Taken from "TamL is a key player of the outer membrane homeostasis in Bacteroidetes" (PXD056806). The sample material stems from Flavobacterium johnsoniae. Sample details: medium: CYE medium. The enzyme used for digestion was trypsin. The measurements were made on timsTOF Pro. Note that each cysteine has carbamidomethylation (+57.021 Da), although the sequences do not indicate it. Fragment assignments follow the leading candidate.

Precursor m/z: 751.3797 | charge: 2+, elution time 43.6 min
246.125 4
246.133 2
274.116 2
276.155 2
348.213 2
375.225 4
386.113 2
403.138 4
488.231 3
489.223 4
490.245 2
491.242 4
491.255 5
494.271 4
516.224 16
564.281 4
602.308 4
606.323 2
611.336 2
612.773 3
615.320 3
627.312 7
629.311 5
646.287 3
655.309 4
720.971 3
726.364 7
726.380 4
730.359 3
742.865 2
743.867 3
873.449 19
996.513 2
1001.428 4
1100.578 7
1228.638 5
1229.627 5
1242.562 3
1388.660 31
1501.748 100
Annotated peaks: y2 +EK 276.16 | y3 +V 375.23 | y4 +D 490.25 | y5 +H 627.31 | y6 +V 726.38 | y7 +F 873.45 | y9 +NI 1100.58 | y10 +Q 1228.64 | y11 +C 1388.66 | b4 516.22 | b5 +I 629.31 | a2 246.13 | a4 488.23 | precursor-NH3 2+ 742.87 | precursor 1501.75 | int CQN 403.14
Match: ICQNIFVHDVEK (confidence 99%)
Modified residues: only the fixed ones; Elemental formula: C66H104N18O20S; Mass error: +3.6 ppm; Share of listed intensity explained: 73%; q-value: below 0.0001; Neutral mass: 1500.745 Da; Residues whose order the peaks leave open: E11-K12